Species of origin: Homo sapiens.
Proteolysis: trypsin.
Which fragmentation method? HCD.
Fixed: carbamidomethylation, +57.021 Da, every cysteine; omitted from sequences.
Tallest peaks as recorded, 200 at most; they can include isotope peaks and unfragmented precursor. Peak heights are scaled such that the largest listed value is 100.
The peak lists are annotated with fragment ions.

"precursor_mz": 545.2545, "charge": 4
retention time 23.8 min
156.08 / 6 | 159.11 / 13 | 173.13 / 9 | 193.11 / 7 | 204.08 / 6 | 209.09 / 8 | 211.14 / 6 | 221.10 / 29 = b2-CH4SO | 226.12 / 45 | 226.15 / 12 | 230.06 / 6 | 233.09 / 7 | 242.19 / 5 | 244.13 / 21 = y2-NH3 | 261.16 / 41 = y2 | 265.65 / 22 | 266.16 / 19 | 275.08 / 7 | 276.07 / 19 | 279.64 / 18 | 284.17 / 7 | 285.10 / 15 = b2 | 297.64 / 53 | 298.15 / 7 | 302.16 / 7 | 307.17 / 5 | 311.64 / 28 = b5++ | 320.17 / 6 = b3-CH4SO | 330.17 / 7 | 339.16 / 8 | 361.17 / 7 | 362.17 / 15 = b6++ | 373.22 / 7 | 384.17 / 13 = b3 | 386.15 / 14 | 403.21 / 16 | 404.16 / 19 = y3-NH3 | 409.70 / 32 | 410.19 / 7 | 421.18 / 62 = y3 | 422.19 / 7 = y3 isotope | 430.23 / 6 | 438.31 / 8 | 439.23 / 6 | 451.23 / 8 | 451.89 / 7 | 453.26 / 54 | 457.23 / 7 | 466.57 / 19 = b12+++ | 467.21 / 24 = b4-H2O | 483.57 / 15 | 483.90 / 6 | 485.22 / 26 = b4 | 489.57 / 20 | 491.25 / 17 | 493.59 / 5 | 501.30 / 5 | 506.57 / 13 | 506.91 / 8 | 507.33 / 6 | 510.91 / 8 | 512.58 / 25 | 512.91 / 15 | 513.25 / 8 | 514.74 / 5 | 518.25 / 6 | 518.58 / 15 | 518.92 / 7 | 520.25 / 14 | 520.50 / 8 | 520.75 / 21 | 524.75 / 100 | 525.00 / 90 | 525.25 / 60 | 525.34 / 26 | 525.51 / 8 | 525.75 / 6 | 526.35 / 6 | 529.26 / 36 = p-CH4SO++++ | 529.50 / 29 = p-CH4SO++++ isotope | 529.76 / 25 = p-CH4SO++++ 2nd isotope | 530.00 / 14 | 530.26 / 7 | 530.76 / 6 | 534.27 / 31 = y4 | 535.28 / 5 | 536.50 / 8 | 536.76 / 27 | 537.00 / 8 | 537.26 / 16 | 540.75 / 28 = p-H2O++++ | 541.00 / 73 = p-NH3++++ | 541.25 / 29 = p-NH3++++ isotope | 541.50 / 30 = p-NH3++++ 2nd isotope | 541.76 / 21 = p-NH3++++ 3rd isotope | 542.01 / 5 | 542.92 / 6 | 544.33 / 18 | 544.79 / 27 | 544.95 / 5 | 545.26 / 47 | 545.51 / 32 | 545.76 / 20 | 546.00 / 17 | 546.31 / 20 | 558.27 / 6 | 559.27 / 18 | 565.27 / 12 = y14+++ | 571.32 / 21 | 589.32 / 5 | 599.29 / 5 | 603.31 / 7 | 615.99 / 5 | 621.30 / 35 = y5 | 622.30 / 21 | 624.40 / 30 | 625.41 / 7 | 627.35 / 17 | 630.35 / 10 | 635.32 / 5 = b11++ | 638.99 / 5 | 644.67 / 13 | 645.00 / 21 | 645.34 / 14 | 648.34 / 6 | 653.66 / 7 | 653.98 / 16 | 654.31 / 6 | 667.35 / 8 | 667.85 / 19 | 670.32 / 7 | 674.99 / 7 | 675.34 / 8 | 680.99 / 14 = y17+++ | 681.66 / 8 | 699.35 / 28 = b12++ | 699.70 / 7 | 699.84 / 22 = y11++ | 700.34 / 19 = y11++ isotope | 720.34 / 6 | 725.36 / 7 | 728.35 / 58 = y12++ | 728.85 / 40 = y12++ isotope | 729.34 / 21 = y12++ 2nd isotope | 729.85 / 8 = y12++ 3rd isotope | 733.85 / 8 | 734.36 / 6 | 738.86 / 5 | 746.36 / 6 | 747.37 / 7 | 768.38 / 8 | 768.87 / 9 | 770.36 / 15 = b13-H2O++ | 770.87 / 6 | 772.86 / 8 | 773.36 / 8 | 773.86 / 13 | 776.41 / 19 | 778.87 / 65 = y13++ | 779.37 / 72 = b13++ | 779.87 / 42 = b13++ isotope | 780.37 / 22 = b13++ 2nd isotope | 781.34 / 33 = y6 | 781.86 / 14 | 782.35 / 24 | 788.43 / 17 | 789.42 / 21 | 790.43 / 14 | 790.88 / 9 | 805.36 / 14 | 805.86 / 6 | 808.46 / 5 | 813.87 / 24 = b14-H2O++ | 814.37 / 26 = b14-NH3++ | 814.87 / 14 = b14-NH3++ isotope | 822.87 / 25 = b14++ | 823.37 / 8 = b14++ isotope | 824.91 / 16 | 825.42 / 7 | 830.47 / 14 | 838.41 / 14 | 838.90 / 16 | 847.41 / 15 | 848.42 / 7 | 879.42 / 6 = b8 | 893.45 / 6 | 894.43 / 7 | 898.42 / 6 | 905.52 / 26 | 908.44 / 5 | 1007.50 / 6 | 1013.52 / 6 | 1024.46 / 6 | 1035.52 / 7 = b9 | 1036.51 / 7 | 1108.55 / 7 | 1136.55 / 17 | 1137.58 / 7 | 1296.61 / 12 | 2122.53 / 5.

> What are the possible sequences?
1) HM[Oxidation]VTHTGVRAYQCSICNK [0.99]

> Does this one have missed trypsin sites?
1 (after R9).